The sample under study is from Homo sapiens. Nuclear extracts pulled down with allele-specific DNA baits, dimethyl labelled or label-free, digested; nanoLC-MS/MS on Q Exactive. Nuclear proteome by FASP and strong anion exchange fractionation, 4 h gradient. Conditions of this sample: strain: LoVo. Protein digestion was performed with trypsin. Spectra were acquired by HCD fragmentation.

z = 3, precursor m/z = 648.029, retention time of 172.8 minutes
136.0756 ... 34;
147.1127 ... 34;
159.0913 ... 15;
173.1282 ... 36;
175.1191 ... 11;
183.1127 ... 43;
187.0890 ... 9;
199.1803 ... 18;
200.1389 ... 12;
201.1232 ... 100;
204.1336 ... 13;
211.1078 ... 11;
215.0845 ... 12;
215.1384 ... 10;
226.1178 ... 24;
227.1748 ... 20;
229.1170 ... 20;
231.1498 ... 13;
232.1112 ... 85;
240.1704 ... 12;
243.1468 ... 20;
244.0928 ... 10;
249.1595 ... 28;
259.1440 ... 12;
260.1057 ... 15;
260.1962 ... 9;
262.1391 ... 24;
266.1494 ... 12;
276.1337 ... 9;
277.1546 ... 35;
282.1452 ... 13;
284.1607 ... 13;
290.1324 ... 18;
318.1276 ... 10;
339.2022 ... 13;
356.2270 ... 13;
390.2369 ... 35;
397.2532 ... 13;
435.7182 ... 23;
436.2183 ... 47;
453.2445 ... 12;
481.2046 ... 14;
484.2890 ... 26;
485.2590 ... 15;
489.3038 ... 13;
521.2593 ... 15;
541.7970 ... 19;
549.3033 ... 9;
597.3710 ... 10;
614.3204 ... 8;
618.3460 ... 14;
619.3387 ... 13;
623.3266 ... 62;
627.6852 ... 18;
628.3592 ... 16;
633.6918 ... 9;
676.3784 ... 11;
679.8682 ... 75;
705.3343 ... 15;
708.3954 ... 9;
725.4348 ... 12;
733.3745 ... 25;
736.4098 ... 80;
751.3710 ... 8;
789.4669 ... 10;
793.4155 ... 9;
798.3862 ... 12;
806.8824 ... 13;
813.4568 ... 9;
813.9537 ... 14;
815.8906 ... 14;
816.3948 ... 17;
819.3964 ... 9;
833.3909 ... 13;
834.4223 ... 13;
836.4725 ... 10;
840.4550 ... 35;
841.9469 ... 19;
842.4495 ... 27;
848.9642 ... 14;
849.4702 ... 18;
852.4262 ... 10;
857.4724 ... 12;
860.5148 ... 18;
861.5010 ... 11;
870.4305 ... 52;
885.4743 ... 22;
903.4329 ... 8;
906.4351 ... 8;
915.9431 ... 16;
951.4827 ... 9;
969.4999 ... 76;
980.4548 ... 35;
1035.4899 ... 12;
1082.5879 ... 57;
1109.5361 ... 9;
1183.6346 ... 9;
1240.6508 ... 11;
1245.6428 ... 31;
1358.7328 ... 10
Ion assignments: a2 = 201.1232, y12++ = 736.4098, y8 = 969.4999, y11++ = 679.8682, y10++ = 623.3266, y9 = 1082.5879, y7 = 870.4305, int. IY = 277.1546, y3 = 390.2369, immonium Y = 136.0756, y1 = 147.1127, y10 = 1245.6428, int. IY-CO = 249.1595, y6 = 733.3745, y2 = 262.1391, y7++ = 435.7182, b2 = 229.1170, int. AK[Carbamyl] = 243.1468, int. II = 227.1748, y9++ = 541.7970, y14-NH3++ iso1 = 849.4702, int. II-CO = 199.1803, y8++ = 485.2590, y5 = 618.3460, y14-NH3++ = 848.9642, y13-NH3++ iso1 = 813.9537, int. VHDE = 481.2046, y4 = 489.3038, b3-H2O = 282.1452, int. AK[Carbamyl]I = 356.2270, b5-NH3++ = 284.1607, b4-H2O = 453.2445, y14++ = 857.4724, b2-H2O = 211.1078, y11 = 1358.7328, y7-H2O = 852.4262, y13-NH3++ = 813.4568, y8-H2O = 951.4827, y10-H2O++ = 614.3204
Call: EVAK[Carbamyl]IIYIVHDEVKDK - confident, 98%
Molecular formula: C88H144N22O27
Monoisotopic mass: 1941.0571 Da
Share of listed intensity explained: 52%
Backbone bonds with an ion: 13 of 15
From protein: Proteasome subunit alpha type-3 (PSMA3, P25788)
Residues: 193-208
Organism: Homo sapiens
Probable second peptide in the scan: ISIEM[Oxidation]NGTLEDQLSHLK/3 at m/z 648.66, with y2 = 260.1962, y3 = 397.2532, y4 = 484.2890, y5 = 597.3710, y6 = 725.4348, y7 = 840.4550, y10 = 1183.6346, y11 = 1240.6508